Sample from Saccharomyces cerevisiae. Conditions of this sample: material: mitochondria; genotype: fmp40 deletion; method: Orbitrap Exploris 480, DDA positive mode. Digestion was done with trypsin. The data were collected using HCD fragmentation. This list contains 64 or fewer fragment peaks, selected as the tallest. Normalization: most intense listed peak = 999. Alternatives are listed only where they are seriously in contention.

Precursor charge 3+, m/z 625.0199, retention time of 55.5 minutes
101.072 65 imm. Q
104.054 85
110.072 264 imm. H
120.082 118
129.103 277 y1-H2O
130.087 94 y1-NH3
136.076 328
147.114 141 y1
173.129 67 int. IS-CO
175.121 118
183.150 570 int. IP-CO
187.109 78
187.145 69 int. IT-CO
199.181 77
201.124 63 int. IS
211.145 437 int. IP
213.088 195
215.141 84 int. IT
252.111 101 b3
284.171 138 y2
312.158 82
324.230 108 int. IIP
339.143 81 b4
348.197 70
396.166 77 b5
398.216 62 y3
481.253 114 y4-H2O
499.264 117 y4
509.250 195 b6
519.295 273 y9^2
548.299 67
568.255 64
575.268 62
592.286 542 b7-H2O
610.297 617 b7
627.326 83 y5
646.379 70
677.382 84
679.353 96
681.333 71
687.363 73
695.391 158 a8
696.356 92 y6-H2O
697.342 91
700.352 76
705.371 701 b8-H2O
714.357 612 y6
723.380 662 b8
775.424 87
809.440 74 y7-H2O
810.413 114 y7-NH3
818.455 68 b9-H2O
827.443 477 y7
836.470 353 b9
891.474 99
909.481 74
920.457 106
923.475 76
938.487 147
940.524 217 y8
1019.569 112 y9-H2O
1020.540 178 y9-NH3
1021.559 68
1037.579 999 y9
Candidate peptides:
#1 GGHSGITIIPLISQTNHK | near certain, 99%
PTMs: none; Bond coverage: 15 of 17; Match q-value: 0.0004; From protein: Malate dehydrogenase, mitochondrial (MDH1, P17505); Protein positions: 193-210; Protein's organism: Saccharomyces cerevisiae; Cleavage: one end was not made by the enzyme; Stretches of unproven order: G1-H3